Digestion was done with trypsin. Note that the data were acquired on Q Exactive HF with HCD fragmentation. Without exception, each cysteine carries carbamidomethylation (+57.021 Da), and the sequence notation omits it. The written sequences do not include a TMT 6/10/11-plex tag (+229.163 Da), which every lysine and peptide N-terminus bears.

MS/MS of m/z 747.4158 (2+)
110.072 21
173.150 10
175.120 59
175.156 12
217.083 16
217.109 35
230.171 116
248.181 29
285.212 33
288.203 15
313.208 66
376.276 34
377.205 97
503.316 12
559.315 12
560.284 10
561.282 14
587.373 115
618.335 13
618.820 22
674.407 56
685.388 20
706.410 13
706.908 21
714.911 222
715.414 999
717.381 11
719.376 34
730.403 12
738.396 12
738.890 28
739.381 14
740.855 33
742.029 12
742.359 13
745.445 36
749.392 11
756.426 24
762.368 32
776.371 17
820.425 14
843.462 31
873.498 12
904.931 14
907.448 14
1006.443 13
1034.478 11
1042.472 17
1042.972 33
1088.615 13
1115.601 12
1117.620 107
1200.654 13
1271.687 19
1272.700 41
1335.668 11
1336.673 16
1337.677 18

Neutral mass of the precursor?
1492.817 Da = 2 × (m/z − 1.00728).

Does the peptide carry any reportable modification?
Yes (oxidation on M1).

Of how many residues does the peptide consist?
10 residues.

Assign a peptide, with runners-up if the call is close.
M[Oxidation]PFQASPGGK (prob. 0.99)

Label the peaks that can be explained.
230.171 [cleaved tag] | 376.276 [y1] | 377.205 [b1] | 559.315 [y9 2+] | 587.373 [y4] | 674.407 [y5] | 685.388 [b4-CH4SO] | 715.414 [precursor-CH4SO 2+] | 738.890 [precursor-NH3 2+] | 745.445 [y6] | 749.392 [b4] | 756.426 [b5-CH4SO] | 820.425 [b5] | 843.462 [b6-CH4SO] | 873.498 [y7] | 907.448 [b6] | 1117.620 [y9]